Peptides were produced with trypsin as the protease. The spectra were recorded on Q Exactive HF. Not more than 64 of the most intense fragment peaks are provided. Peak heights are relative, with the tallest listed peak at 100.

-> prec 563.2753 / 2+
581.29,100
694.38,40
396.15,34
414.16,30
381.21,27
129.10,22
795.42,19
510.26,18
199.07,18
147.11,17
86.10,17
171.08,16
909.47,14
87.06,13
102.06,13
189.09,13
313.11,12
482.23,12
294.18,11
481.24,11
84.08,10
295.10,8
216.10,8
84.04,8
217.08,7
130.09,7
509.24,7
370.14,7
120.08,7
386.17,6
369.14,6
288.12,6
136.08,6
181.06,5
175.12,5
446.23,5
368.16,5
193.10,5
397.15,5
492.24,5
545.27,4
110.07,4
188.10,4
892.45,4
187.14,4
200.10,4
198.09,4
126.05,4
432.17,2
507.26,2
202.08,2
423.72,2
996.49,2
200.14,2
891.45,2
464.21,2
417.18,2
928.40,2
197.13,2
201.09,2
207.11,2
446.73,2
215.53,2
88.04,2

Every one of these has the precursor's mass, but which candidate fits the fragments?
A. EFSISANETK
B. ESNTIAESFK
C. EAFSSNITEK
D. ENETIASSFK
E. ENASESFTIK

B, sequence ESNTIAESFK. Matched fragment ions of the b and y series: 2 for A, 11 for B, 3 for C, 4 for D and 2 for E.

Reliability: 99%
Fragment ions:
y5 581.29
y6 694.38
b4-H2O 414.16
y3 381.21
y1-H2O 129.10
y7 795.42
y4 510.26
b2-H2O 199.07
y1 147.11
imm. L/I 86.10
y8 909.47
imm. N 87.06
a1 102.06
a2 189.09
b3-H2O 313.11
y2 294.18
imm. K-NH3 84.08
internal NT 216.10
imm. E-H2O 84.04
b2 217.08
y1-NH3 130.09
imm. F 120.08
internal AES 288.12
y8-H2O 2+ 446.23
y4-H2O 492.24
internal NT-CO 188.10
y8-NH3 892.45
internal NT-H2O 198.09
b4 432.17
internal SN 202.08
y9 996.49
y8-H2O 891.45
internal AE 201.09
y8-NH3 2+ 446.73